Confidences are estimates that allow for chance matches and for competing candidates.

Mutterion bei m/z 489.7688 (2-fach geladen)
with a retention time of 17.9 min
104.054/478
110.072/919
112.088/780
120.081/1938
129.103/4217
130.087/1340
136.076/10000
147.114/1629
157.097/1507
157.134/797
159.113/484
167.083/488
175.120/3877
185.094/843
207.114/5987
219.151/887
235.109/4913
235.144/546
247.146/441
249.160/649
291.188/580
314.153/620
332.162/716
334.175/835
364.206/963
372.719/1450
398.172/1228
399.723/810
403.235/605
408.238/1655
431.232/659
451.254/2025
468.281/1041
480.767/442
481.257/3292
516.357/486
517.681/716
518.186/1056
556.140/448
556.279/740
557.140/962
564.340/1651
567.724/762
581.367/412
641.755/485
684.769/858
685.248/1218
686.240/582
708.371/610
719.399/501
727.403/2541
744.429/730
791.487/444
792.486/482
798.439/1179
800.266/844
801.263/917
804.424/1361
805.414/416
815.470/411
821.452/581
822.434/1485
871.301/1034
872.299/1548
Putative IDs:
  YAYIHRR: 95%
PTMs: none; Monoisotopic mass: 977.5195 Da; Precursor mass error: +3.6 ppm; Backbone bonds with an ion: 5 of 6; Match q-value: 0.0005; Protein match: Large ribosomal subunit protein bL20 (rplT, A0A8S0W1U9); Neutral mass: 977.523 Da; Peptide ends: one end was not made by the enzyme
Annotated peaks:
136.076 imm(Y)
207.114 a2
235.109 b2
175.120 y1
481.257 precursor-NH3²⁺
727.403 y5-NH3
451.254 y3-NH3
408.238 y6²⁺
564.340 y4-NH3
372.719 y5²⁺
804.424 b6
398.172 b3
798.439 y6-NH3
468.281 y3
364.206 y5-NH3²⁺
110.072 imm(H)
399.723 y6-NH3²⁺
112.088 imm(R-NH3)
744.429 y5
291.188 y4²⁺
480.767 precursor-H2O²⁺
581.367 y4
815.470 y6

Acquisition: Taxonomy: Acididesulfobacillus acetoxydans. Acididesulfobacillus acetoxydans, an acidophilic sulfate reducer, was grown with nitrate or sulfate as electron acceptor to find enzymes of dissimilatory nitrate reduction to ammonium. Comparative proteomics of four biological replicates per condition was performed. The sample: strain: DSM 29876; material: cells; medium: anoxic basal medium with glycerol and yeast extract; time: mid-exponential phase; treatment: sulfate as electron acceptor (20 mM sulfate). Proteins were digested with trypsin. Fragmentation was carried out by HCD, with Orbitrap Exploris 480 as the instrument.